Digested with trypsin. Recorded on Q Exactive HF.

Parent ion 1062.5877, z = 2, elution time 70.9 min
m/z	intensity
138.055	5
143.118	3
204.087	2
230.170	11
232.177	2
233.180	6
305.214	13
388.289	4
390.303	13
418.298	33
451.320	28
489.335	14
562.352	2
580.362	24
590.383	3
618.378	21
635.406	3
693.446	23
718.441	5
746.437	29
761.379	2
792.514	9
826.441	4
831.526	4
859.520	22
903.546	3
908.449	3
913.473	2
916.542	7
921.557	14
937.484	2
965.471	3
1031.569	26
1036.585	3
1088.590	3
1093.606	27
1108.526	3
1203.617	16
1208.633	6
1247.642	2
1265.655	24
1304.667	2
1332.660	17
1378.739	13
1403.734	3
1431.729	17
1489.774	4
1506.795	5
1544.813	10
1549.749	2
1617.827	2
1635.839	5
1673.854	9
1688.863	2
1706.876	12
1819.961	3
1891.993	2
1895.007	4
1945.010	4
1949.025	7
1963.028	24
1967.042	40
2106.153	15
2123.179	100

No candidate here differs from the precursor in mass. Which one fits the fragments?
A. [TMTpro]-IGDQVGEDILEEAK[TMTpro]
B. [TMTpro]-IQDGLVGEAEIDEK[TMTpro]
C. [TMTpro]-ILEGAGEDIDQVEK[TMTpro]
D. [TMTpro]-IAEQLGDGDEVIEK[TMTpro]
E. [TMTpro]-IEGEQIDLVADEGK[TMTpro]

D, that is, [TMTpro]-IAEQLGDGDEVIEK[TMTpro]. Ion matches (b and y): 4 for A, 6 for B, 6 for C, 26 for D and 4 for E.

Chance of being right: 99%
Labelled peaks:
m/z 305.21: tag ion
m/z 390.30: a1
m/z 418.30: b1
m/z 451.32: y1
m/z 489.34: b2
m/z 562.35: y2-H2O
m/z 580.36: y2
m/z 590.38: a3
m/z 618.38: b3
m/z 693.45: y3
m/z 718.44: a4
m/z 746.44: b4
m/z 792.51: y4
m/z 831.53: a5
m/z 859.52: b5
m/z 903.55: y5-H2O
m/z 916.54: b6
m/z 921.56: y5
m/z 1031.57: b7
m/z 1036.59: y6
m/z 1088.59: b8
m/z 1093.61: y7
m/z 1203.62: b9
m/z 1208.63: y8
m/z 1247.64: y9-H2O
m/z 1265.66: y9
m/z 1304.67: a10
m/z 1332.66: b10
m/z 1378.74: y10
m/z 1403.73: a11
m/z 1431.73: b11
m/z 1489.77: y11-NH3
m/z 1506.80: y11
m/z 1544.81: b12
m/z 1617.83: y12-H2O
m/z 1635.84: y12
m/z 1673.85: b13
m/z 1688.86: y13-H2O
m/z 1706.88: y13